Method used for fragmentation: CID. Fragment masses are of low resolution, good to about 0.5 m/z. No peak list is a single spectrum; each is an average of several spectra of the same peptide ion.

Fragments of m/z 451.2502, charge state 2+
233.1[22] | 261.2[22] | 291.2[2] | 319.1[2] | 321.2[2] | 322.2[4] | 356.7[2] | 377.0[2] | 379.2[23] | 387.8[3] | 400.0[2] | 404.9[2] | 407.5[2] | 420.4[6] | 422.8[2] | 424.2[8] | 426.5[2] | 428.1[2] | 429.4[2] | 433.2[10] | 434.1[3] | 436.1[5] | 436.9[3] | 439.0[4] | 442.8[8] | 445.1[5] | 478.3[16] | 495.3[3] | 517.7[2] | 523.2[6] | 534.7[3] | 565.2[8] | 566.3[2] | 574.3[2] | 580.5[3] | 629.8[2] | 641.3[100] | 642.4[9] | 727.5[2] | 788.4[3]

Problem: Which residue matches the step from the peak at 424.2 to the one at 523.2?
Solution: The gap comes to 99.0. The residue that fits is valine (V), residue mass 99.1.

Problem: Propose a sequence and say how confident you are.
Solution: LFYVGFR, probability 99%

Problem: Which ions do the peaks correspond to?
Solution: 322.2 [y2], 379.2 [y3], 478.3 [y4], 641.3 [y5], 788.4 [y6], 261.2 [b2], 424.2 [b3], 523.2 [b4], 727.5 [b6], 233.1 [a2], 495.3 [a4], 642.4 [y5 13C]

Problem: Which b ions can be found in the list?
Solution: b2, b3, b4 and b6.